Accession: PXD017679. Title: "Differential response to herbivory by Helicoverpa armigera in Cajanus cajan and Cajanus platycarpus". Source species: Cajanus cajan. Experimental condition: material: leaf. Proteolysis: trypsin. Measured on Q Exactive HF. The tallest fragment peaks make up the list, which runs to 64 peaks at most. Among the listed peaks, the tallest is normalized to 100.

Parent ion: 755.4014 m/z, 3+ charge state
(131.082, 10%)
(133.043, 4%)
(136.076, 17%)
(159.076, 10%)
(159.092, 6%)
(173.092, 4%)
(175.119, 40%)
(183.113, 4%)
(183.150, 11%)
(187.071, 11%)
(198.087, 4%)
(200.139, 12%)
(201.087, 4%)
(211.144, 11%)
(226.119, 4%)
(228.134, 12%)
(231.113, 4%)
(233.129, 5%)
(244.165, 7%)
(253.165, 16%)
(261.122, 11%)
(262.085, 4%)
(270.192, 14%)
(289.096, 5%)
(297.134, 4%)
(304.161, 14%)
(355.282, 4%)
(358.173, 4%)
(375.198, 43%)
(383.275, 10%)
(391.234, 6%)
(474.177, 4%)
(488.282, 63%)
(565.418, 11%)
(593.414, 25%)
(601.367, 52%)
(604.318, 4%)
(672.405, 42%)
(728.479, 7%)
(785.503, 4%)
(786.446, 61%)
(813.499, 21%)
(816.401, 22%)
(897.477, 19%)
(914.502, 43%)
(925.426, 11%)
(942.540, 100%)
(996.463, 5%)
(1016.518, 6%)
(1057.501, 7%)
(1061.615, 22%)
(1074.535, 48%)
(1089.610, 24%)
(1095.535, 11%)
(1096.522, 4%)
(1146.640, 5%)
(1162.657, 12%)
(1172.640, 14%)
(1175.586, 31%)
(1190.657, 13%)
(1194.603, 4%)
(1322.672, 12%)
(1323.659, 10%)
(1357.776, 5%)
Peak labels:
175.119 → y_1 +R
304.161 → y_2 +E
375.198 → y_3 +A
488.282 → y_4 +I
601.367 → y_5 +I
672.405 → y_6 +A
786.446 → y_7 +N
914.502 → y_8 +Q
1074.535 → y_9 +C(cam)
1175.586 → y_10 +T
270.192 → b_2 +LR
383.275 → b_3 +I
593.414 → b_5 +PL
813.499 → b_7 +YG
942.540 → b_8 +E
1089.610 → b_9 +F
1190.657 → b_10 +T
358.173 → y_3-NH3
897.477 → y_8-NH3
1057.501 → y_9-NH3
253.165 → b_2-NH3
1172.640 → b_10-H2O
355.282 → a_3
565.418 → a_5
785.503 → a_7
1061.615 → a_9
1162.657 → a_10
159.076 → GE-CO internal
173.092 → AE-CO internal
183.150 → IP-CO internal
187.071 → GE internal
201.087 → AE internal
211.144 → IP internal
262.085 → TC(cam) internal
289.096 → C(cam)Q internal
474.177 → C(cam)QNA internal
133.043 → Imm-C(cam)
136.076 → Imm-Y
Proposed sequence: LRIPLYGEFTC(cam)QNAIIAER (high)
Chemical formula: C101H162N28O29S | Calculated monoisotopic mass: 2263.1783 Da | Error: +1.8 ppm | Intensity explained: 81% | Protein match: Haloalkane dehalogenase 2 (KK1_034706, A0A151RMT1) | Position in protein: 240-258 | Organism: Cajanus cajan | Residues the ladder does not order: L1-R2, P4-L5, Y6-G7